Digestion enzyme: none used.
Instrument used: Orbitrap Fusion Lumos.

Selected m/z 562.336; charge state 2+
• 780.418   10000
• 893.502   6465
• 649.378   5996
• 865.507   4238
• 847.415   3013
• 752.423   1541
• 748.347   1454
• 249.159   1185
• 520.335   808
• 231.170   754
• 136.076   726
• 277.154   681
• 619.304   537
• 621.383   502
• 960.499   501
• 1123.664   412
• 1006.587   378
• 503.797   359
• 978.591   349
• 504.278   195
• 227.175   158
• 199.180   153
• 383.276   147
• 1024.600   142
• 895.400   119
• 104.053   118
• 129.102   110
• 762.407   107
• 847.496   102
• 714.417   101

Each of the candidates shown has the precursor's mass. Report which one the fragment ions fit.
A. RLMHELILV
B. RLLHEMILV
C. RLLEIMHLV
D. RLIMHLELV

Candidate B. Matched b and y fragment ions: 5 for A, 8 for B, 5 for C and 5 for D.

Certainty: 0.99
Peak annotations: y2 (231.170), b3 (383.276), b4 (520.335), b5 (649.378), b6 (780.418), b7 (893.502), b8 (1006.587), b8++ (503.797), b6-H2O (762.407), a5 (621.383), a6 (752.423), a7 (865.507), a8 (978.591), precursor (1123.664), LL-CO internal (199.180), LL internal (227.175), M immonium (104.053)